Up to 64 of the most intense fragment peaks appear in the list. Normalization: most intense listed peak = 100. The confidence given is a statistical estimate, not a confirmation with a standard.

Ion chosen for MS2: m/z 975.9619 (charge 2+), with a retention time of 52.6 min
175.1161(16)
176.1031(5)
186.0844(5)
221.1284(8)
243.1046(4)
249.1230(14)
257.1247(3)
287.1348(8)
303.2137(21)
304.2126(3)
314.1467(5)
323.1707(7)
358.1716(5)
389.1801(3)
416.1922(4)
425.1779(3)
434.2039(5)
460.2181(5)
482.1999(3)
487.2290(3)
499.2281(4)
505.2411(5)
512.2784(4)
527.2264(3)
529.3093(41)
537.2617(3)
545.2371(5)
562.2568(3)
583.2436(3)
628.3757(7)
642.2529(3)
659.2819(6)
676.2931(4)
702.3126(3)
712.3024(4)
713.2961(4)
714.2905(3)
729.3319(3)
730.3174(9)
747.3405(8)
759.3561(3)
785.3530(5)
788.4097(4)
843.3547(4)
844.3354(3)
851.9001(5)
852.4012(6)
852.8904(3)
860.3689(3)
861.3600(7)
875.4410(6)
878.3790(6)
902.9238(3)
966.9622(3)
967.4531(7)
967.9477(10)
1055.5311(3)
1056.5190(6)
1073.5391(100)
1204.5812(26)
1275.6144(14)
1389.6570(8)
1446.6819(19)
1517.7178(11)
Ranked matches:
1. FTGQAGNAMPTSC[Carbamidomethyl]VPEKR | very high
PTMs: carbamidomethylation on C13
Molecular formula: C81H131N25O27S2
Monoisotopic mass: 1949.9088 Da
Matched intensity: 83%
Organism: Nematostella vectensis
Observed mass: 1949.909 Da
Marked peaks:
y1	175.1161
a2	221.1284
b2	249.1230
int. GQA	257.1247
int. TGQ	287.1348
y2	303.2137
int. GQAG	314.1467
int. TGQA	358.1716
b4-H2O	416.1922
b4	434.2039
b5-H2O	487.2290
b5	505.2411
y4-NH3	512.2784
y4	529.3093
b6-NH3	545.2371
b6	562.2568
y5	628.3757
b7-NH3	659.2819
b8-H2O	729.3319
b8-NH3	730.3174
b8	747.3405
y14 2+	759.3561
y6	788.4097
y16 2+	851.9001
y16 2+ isotope	852.4012
b9-H2O	860.3689
b9-NH3	861.3600
y7	875.4410
b9	878.3790
parent-H2O 2+	966.9622
parent-NH3 2+	967.4531
parent-NH3 2+ isotope	967.9477
y9-H2O	1055.5311
y9-NH3	1056.5190
y9	1073.5391
y10	1204.5812
y11	1275.6144
y12	1389.6570
y13	1446.6819
y14	1517.7178

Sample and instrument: Sample source (organism): Nematostella vectensis. Protein digestion was performed with trypsin. Data were collected with HCD fragmentation on Q Exactive.